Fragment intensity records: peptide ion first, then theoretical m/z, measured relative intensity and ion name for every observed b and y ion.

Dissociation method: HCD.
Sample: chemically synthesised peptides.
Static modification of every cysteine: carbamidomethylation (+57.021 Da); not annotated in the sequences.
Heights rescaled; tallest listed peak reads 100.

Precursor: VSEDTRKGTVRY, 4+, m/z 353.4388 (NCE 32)
182.081	2	y1
327.526	8	y8+++
338.182	6	y2
365.868	2	y9+++
437.251	11	y3
437.893	7	y11+++
440.262	3	y7++
490.785	100	y8++
538.298	6	y4
548.299	83	y9++
595.320	24	y5
612.820	33	y10++
723.415	12	y6

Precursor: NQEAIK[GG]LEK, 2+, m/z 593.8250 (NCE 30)
147.113	14	y1
243.109	49	b2
276.155	13	y2
372.151	19	b3
389.239	18	y3
443.188	14	b4
536.803	10	y8++
631.377	31	y4
744.461	28	y5
815.499	56	y6
944.541	100	y7

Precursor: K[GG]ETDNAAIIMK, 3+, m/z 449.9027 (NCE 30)
147.113	52	y1
252.664	14	y4++
278.153	100	y2
351.656	10	b5++
372.188	27	b2
387.175	7	b6++
391.237	88	y3
473.235	12	b3
504.321	98	y4
575.359	85	y5
588.262	38	b4
646.396	23	y6
702.305	76	b5
760.439	8	y7
773.342	37	b6
844.380	19	b7
875.466	5	y8

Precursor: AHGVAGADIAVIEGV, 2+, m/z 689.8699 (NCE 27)
118.086	11	y1
175.108	12	y2
209.103	3	b2
266.125	1	b3
304.150	22	y3
365.193	3	b4
396.704	16	b9++
417.234	24	y4
432.222	70	b10++
436.230	4	b5
481.756	72	b11++
493.252	1	b6
516.303	3	y5
538.298	23	b12++
564.289	4	b7
587.340	2	y6
602.820	6	b13++
631.330	3	b14++
679.316	11	b8
792.400	19	b9
863.437	62	b10
962.505	100	b11
1075.589	31	b12
1204.632	6	b13
1261.654	2	b14

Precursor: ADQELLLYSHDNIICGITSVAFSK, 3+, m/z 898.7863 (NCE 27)
147.113	3	y1
187.071	4	b2
234.145	8	y2
315.130	7	b3
381.213	9	y3
444.173	12	b4
452.250	13	y4
535.271	14	y10++
551.319	5	y5
557.257	16	b5
591.813	8	y11++
638.351	12	y6
643.307	2	b11++
670.341	14	b6
700.328	21	b12++
739.398	37	y7
756.870	22	b13++
783.425	13	b7
813.412	4	b14++
831.419	8	y15++
852.483	7	y8
874.935	12	y16++
893.427	4	b15++
909.504	41	y9
921.938	2	b16++
946.488	4	b8
956.467	29	y17++
978.480	2	b17++
1013.009	24	y18++
1033.520	2	b9
1069.535	100	y10
1126.093	11	y20++
1170.579	2	b10
1182.619	32	y11
1190.615	7	y21++
1254.644	1	y22++
1285.606	2	b11
1295.703	3	y12
1399.649	23	b12
1409.746	2	y13
1512.733	24	b13
1524.773	2	y14
1625.817	10	b14

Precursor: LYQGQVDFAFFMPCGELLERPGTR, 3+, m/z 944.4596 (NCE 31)
175.119	15	y1
277.155	24	b2
293.675	4	y5++
405.213	15	b3
430.241	29	y4
462.235	6	b4
471.280	4	y8++
586.342	14	y5
590.293	11	b5
689.362	4	b6
692.854	46	y12++
715.385	4	y6
758.374	25	y13++
831.908	36	y14++
905.442	61	y15++
940.961	49	y16++
1014.495	100	y17++
1072.009	94	y18++
1121.543	72	y19++
1185.572	21	y20++
1214.083	96	y21++
1278.112	19	y22++
1278.606	28	b22++
1384.700	10	y12

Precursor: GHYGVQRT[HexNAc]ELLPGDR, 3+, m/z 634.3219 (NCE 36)
175.119	55	y1
195.088	100	b2
222.614	2	y4++
347.167	1	y3
358.151	20	b3
415.172	4	b4
444.220	39	y4
514.241	2	b5
557.304	11	y5
630.333	1	y9++
670.388	15	y6
694.362	4	y10++
743.897	8	y11++
772.407	45	y12++
798.401	2	b7
799.431	6	y7
853.939	81	y13++
1103.558	1	y8
1387.718	1	y10
1486.786	12	y11

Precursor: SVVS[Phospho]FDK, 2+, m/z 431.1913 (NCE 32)
147.113	58	y1
187.108	22	b2
262.140	100	y2
286.176	32	b3
409.208	75	y3

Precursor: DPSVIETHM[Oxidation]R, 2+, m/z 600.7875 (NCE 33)
175.119	12	y1
213.087	28	b2
300.119	57	b3
322.154	9	y2
345.155	2	y5++
399.187	16	b4
401.697	11	y6++
451.232	8	y7++
459.213	13	y3
494.748	8	y8++
512.271	12	b5
543.274	35	y9++
560.261	34	y4
641.314	5	b6
689.304	62	y5
742.362	2	b7
802.388	100	y6
879.421	1	b8
901.456	26	y7
988.488	27	y8

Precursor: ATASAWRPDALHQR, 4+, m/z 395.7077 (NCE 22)
173.092	23	b2
175.119	2	y1
220.622	5	y3++
277.164	1	y4++
303.178	3	y2
312.682	6	y5++
393.544	3	y9+++
417.223	10	y10+++
418.722	2	y7++
440.236	11	y3
446.234	48	y11+++
469.913	100	y12+++
496.773	5	y8++
503.595	15	y13+++
589.812	27	y9++
624.358	3	y5
625.331	50	y10++
668.847	80	y11++
704.366	5	y12++
836.437	2	y7

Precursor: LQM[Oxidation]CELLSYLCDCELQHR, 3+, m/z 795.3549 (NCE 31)
175.119	37	y1
242.150	58	b2
312.178	41	y2
389.185	4	b3
421.701	5	y6++
440.236	32	y3
479.214	4	y7++
553.320	28	y4
559.229	26	y8++
615.771	23	y9++
678.259	18	b5
682.363	20	y5
697.303	16	y10++
740.819	38	y11++
791.343	19	b6
797.361	27	y12++
842.394	54	y6
853.903	22	y13++
904.427	4	b7
918.424	5	y14++
957.421	58	y7
991.459	4	b8
998.440	21	y15++
1071.957	16	y16++
1117.451	100	y8
1230.535	47	y9
1393.599	18	y10
1480.631	40	y11
1593.715	4	y12

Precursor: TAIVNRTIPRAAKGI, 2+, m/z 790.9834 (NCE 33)
173.092	43	b2
286.176	49	b3
317.218	23	y3
385.245	11	b4
561.841	37	b10++
597.359	14	b11++
632.878	23	b12++
648.399	14	y12++
655.389	17	b6
696.925	60	b13++
712.446	100	y7
725.436	26	b14++
756.436	20	b7
825.531	17	y8
869.520	46	b8
926.578	51	y9

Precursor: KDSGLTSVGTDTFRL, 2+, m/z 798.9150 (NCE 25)
244.129	32	b2
288.203	6	y2
331.161	11	b3
345.177	6	b7++
388.183	4	b4
435.271	6	y3
501.267	43	b5
536.319	49	y4
602.314	28	b6
651.346	13	y5
689.346	17	b7
733.368	32	b14++
752.394	13	y6
788.415	41	b8
809.415	100	y7
845.436	7	b9
908.484	25	y8
995.516	53	y9
1061.511	29	b11
1096.563	64	y10
1162.559	3	b12
1209.647	9	y11
1266.669	13	y12
1353.701	28	y13
1468.728	17	y14

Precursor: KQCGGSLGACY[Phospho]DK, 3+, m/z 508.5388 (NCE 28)
147.113	2	y1
262.140	3	y2
309.637	2	b6++
333.104	27	y4++
368.622	17	y5++
394.690	3	b8++
397.133	11	y6++
417.191	3	b3
453.675	4	y7++
505.169	27	y3
531.234	7	b5
618.266	61	b6
665.200	65	y4
731.350	15	b7
736.237	30	y5
788.372	17	b8
793.259	100	y6
859.409	7	b9